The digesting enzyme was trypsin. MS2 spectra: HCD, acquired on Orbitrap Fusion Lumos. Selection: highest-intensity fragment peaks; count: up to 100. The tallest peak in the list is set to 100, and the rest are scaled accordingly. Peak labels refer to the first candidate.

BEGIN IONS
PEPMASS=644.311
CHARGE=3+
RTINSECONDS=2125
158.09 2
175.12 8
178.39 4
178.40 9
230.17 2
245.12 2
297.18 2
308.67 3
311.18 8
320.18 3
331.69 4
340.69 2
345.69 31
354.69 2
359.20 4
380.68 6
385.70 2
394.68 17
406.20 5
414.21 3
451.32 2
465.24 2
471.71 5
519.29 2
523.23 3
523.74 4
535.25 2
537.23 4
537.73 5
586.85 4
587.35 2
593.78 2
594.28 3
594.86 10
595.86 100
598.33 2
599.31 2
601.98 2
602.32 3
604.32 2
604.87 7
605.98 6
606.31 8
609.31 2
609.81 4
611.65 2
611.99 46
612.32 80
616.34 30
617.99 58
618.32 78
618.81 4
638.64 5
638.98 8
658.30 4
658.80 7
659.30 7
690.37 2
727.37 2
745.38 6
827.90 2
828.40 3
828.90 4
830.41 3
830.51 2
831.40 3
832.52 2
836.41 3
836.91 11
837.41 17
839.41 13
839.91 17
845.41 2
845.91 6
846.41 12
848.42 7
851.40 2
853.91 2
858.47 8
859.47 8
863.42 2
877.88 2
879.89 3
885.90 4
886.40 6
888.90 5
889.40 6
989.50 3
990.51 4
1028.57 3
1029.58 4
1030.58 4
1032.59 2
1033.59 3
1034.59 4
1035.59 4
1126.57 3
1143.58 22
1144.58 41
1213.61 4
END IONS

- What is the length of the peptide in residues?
  It has 14 residues.

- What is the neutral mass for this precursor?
  Take the m/z, subtract 1.00728, multiply what remains by 3, and you get 1929.911 Da.

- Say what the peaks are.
  175.12 [y1] | 406.20 [y4] | 519.29 [y5] | 616.34 [y6] | 308.67 [y6++] | 745.38 [y7] | 858.47 [y8] | 989.50 [y9] | 1143.58 [y11] | 465.24 [b1] | 311.18 [b2++] | 394.68 [b3++] | 471.71 [b5++] | 537.23 [b6++] | 593.78 [b7++] | 658.30 [b8++] | 158.09 [y1-NH3] | 245.12 [y2-NH3] | 598.33 [y6-H2O] | 599.31 [y6-NH3] | 727.37 [y7-H2O] | 604.32 [b2-NH3] | 690.37 [b3-H3PO4] | 345.69 [b3-H3PO4++] | 609.31 [b8-H3PO4++] | 611.65 [p-H3PO4+++] | 638.64 [p-NH3+++] | 537.73 [b6++ isotope] | 638.98 [p-NH3+++ isotope] | 859.47 [y8 isotope]

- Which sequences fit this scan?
  (tmtpro)-C(cam)RS(ph)PGMLEPLGSSR
Certainty: 0.99